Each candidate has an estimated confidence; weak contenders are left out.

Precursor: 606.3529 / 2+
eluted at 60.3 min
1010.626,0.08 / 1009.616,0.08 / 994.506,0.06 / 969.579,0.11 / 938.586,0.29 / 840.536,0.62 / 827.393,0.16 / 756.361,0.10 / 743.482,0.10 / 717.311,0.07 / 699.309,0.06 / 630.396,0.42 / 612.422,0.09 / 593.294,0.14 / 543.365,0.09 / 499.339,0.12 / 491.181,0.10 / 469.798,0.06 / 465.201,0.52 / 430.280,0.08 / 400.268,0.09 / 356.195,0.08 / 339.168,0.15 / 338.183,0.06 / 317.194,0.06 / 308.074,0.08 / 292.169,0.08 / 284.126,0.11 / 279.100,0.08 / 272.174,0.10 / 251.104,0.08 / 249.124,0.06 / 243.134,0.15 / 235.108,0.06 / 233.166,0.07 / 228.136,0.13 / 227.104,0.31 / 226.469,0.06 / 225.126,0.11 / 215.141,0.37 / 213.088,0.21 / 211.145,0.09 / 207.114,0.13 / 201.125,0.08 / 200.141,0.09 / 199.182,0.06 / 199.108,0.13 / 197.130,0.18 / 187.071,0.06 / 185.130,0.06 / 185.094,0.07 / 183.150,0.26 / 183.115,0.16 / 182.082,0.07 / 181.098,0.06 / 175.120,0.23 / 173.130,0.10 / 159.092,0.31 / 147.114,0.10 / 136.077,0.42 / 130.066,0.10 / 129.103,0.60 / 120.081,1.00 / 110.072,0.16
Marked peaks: 175.120 -> y1 | 317.194 -> y3 | 430.280 -> y4 | 543.365 -> y5 | 630.396 -> y6 | 743.482 -> y7 | 840.536 -> y8 | 969.579 -> y9 | 243.134 -> b2 | 225.126 -> b2-H2O | 215.141 -> a2
Possible peptides:
* ELEPISLLAAR - 0.99
Modified residues: none
Calculated monoisotopic mass: 1210.6921 Da
Bond coverage: 8 of 10
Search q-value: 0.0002
Stretches of unproven order: E1-L2

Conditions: Enzyme: trypsin. Method used for fragmentation: HCD.